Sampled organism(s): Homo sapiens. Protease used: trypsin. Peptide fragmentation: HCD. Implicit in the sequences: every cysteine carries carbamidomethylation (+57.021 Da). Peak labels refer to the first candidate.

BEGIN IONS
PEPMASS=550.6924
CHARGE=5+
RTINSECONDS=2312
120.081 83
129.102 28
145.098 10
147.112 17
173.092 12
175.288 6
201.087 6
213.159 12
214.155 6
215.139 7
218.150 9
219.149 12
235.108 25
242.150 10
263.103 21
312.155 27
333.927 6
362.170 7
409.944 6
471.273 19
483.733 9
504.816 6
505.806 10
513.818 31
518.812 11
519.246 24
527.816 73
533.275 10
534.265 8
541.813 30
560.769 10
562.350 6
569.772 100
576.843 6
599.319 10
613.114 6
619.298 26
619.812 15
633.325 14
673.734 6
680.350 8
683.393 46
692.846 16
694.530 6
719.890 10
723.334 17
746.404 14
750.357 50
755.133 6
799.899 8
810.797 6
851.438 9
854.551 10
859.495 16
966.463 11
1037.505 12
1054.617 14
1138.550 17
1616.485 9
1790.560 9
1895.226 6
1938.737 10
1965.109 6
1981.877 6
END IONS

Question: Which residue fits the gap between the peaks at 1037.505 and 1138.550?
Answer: Between the peaks lies a gap of 101.045, matching threonine (T), for which the residue mass is 101.048.

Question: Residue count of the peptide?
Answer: 25 amino acid residues.

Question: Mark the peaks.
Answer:
- 147.112: y1
- 218.150: y2
- 723.334: y6
- 362.170: y6^2
- 851.438: y7
- 966.463: y8
- 483.733: y8^2
- 1037.505: y9
- 519.246: y9^2
- 1138.550: y10
- 569.772: y10^2
- 619.298: y11^2
- 692.846: y12^2
- 750.357: y13^2
- 799.899: y14^2
- 201.087: b2
- 599.319: b6
- 471.273: b9^2
- 1054.617: b10
- 527.816: b10^2
- 683.393: b13^2
- 129.102: y1-H2O
- 560.769: y10-H2O^2
- 312.155: b3-NH3
- 518.812: b10-H2O^2
- 173.092: a2
- 215.139: IT internal
- 235.108: DF-CO internal
- 263.103: DF internal
- 120.081: Imm-F

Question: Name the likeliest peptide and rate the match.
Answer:
* AEKNGVKITLPVDFVTADKFDENAK | 99%

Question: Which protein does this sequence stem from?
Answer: Phosphoglycerate kinase 1 (PGK1, P00558), residues 273 to 297.

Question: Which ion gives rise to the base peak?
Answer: m/z 569.772 is assigned as y10^2, that is, the last 10 residues (TADKFDENAK), charge 2+.

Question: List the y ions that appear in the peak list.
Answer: y1, y2, y6, y7, y8, y9, y10, y11, y12, y13 and y14.